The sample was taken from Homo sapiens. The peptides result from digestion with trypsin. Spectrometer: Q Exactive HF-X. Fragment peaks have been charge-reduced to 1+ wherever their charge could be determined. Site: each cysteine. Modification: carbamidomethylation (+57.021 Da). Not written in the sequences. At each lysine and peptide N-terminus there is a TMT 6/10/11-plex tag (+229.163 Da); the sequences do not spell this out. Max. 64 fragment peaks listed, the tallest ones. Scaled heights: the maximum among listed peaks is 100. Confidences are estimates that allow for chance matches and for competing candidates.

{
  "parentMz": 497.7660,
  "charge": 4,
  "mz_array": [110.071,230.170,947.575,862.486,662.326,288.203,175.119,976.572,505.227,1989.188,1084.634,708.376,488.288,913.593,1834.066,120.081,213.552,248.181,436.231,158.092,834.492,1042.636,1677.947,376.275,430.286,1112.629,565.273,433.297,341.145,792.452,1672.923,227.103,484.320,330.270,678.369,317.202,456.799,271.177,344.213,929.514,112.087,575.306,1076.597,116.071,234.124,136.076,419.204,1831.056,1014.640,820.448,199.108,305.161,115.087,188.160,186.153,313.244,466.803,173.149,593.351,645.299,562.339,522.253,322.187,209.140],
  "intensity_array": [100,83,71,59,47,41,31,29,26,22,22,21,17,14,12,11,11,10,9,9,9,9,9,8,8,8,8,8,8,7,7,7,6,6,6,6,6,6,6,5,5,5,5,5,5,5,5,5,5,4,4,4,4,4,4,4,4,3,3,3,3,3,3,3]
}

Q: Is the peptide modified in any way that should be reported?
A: Negative.

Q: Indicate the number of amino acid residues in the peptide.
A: Residues: 12.

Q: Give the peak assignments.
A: 175.119 y_1, 322.187 y_2, 436.231 y_3, 565.273 y_4, 662.326 y_5, 505.227 b_2, 862.486 b_3, 488.288 b_4 2+, 1112.629 b_5, 158.092 y_1-NH3, 305.161 y_2-NH3, 419.204 y_3-NH3, 645.299 y_5-NH3, 834.492 a_3, 1084.634 a_5, 341.145 internal PEN, 110.071 immonium H, 112.087 immonium R-NH3, 120.081 immonium F, 230.170 cleaved tag

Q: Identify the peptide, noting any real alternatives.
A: CDKLHVDPENFR
Confidence: 99%
Runners-up: none found

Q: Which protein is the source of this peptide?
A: Hemoglobin subunit delta (HBD, P02042), residues 94 to 105; number of other genes with the same peptide: 2.

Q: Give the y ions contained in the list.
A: y1, y2, y3, y4 and y5.